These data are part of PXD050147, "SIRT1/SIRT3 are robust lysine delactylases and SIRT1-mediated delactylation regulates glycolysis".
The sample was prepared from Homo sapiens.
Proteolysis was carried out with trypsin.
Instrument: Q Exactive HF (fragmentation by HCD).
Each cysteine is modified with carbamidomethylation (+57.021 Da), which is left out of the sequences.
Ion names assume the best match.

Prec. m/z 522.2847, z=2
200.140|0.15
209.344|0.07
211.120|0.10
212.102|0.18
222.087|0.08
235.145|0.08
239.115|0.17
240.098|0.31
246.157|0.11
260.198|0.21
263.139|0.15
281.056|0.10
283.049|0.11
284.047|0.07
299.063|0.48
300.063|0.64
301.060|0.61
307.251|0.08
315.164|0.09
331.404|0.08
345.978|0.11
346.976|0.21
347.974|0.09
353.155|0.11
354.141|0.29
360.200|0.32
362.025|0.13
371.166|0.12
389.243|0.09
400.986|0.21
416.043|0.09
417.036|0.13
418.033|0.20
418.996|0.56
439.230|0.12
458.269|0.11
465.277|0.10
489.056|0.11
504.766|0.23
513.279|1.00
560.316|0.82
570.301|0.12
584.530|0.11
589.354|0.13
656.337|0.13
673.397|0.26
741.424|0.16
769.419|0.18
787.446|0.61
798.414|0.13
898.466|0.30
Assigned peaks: 246.157 (y2 +AR), 360.200 (y3 +N), 560.316 (y4 +K(+72.02)), 673.397 (y5 +I), 787.446 (y6 +N), 371.166 (b3 +QQN), 798.414 (b6 +IK(+72.02)N), 898.466 (y7-NH3), 239.115 (b2-H2O), 240.098 (b2-NH3), 353.155 (b3-H2O), 354.141 (b3-NH3), 513.279 (precursor-H2O 2+)
Interpretation: QQNIK(+72.02)NAR
Reliability: 0.90
Mods: lactylation on K5
Precursor error: +2.8 ppm
Cleavages seen: 5 of 7
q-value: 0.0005
Protein: Cell division cycle-associated protein 2 (CDCA2, Q69YH5)
Residues: 111-118
Stretches of unproven order: A7-R8